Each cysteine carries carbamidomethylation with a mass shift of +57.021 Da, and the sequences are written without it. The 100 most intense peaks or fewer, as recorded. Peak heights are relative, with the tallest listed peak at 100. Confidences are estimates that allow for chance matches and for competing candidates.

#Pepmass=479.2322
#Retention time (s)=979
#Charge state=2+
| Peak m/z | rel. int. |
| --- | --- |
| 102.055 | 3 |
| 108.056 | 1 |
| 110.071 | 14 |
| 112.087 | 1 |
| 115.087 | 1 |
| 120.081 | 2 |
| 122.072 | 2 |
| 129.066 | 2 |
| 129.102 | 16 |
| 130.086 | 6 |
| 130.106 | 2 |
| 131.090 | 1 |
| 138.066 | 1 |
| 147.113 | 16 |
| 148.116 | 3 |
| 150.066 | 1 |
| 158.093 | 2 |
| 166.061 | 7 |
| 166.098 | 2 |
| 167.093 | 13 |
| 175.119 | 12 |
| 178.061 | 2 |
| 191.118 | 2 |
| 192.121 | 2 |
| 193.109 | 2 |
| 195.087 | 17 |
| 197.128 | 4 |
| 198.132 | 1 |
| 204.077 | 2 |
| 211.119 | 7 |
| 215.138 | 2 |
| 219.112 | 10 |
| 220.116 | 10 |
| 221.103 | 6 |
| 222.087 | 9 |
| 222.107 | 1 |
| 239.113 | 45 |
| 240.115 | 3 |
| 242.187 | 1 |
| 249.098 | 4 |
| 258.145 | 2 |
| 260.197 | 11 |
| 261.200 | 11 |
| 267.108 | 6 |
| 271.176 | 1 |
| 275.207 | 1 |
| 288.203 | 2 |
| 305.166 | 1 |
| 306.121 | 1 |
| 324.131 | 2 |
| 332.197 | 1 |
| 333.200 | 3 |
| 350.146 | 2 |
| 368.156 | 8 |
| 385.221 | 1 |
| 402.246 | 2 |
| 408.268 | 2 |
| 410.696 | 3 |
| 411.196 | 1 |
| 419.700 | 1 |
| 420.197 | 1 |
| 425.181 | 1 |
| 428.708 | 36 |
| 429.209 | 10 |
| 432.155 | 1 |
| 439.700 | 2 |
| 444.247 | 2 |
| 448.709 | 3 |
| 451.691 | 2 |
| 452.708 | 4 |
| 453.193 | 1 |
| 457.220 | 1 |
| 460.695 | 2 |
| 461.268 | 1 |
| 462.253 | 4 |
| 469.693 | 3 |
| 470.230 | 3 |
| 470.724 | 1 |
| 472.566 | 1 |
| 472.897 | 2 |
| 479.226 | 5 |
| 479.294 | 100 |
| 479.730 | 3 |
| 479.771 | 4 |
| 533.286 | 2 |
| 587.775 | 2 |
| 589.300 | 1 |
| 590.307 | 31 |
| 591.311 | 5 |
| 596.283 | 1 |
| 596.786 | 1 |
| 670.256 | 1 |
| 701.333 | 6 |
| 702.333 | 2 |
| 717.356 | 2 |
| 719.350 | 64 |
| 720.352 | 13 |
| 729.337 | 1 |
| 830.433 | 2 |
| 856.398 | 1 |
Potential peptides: {"THEGMNLR": "99%"}
Mods: none
Calculated mass: 956.4498 Da
Cleavages seen: 7 of 7
From protein: Guanosine nucleotide diphosphate dissociation inhibitor (AXG93_4620s1770, A0A176VYM0)
Taxon: Marchantia polymorpha
Observed mass: 956.450 Da
Marked peaks: 102.06 E immonium | 110.07 H immonium | 112.09 R-17 immonium | 158.09 y1-17 | 175.12 y1 | 211.12 a2 | 221.10 b2-18 | 222.11 b2-18 13C | 239.11 b2 | 240.12 b2 13C | 249.10 internal HE-18 | 267.11 internal HE | 271.18 y2-17 | 288.20 y2 | 306.12 internal HEG-18 | 324.13 internal HEG | 350.15 b3-18 | 368.16 b3 | 385.22 y3-17 | 402.25 y3 | 419.70 y7-18(2+) | 425.18 b4 | 428.71 y7(2+) | 429.21 y7(2+) 13C | 432.16 internal EGMN | 470.23 parent-18(2+) | 533.29 y4 | 590.31 y5 | 591.31 y5 13C | 670.26 b6 | 701.33 y6-18 | 702.33 y6-18 13C | 719.35 y6 | 720.35 y6 13C

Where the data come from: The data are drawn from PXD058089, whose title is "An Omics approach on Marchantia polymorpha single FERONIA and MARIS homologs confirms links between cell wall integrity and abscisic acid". The sample analysed here came from Marchantia polymorpha. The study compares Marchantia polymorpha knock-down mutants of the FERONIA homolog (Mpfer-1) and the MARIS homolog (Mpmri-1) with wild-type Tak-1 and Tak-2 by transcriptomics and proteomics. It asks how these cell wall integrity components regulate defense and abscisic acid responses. Experimental condition: run type: fraction series; material: thallus with rhizoids; pooled conditions: Tak-1, Tak-2, Mpfer-1, Mpmri-1; extract: strong cation exchange fractionation; fraction: SCX fraction 8. Enzyme used for proteolysis: trypsin. The spectra come from Q Exactive Plus, and fragmentation was by HCD.